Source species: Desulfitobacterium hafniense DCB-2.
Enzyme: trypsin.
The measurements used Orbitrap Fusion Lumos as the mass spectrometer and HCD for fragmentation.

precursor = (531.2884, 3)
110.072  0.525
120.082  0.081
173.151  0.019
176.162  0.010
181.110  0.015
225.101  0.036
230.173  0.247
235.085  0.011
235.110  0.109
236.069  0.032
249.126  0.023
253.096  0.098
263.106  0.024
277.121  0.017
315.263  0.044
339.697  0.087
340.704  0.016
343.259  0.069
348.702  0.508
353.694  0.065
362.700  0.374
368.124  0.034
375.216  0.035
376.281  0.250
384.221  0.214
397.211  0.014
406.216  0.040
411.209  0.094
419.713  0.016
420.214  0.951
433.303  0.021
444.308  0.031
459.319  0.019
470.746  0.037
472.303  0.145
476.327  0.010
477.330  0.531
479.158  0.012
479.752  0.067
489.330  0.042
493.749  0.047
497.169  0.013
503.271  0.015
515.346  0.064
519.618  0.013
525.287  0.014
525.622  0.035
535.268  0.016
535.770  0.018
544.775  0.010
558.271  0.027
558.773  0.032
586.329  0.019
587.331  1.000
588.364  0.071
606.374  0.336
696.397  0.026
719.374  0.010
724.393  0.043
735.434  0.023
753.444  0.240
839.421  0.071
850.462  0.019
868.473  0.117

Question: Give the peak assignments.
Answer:
b_3: 587.331
b_5++: 420.214
y_2: 477.330
immonium H: 110.072
b_4++: 362.700
y_3: 606.374
y_1: 376.281
cleaved tag: 230.173
y_4: 753.444
b_2: 472.303
y_5: 868.473
internal DF-CO: 235.110
internal DH: 253.096
b_5-H2O++: 411.209
immonium F: 120.082
b_5: 839.421
y_3-H2O: 588.364
b_1: 343.259
b_4-H2O++: 353.694
b_6++: 493.749
a_1: 315.263
b_4: 724.393
internal DH-CO: 225.101
internal DHD: 368.124
b_7++ iso1: 558.773
a_2: 444.308
b_7++: 558.271
a_4: 696.397
internal DF: 263.106
internal FE-CO: 249.126
y_4-H2O: 735.434
y_5-H2O: 850.462
y_2-H2O: 459.319
internal FE: 277.121
y_6++: 503.271
precursor-H2O+++: 525.287
internal EDHD: 497.169

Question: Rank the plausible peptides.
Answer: (tmt)-IEDHDFETK(tmt)
Confidence: 99%

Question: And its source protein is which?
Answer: Translation initiation factor IF-3 (infC, B8FZK0), residues 121 to 129.

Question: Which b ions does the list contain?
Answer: b1, b2, b3, b4, b5, b6 and b7.

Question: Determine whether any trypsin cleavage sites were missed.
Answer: No missed sites.

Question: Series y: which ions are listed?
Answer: y1, y2, y3, y4, y5 and y6.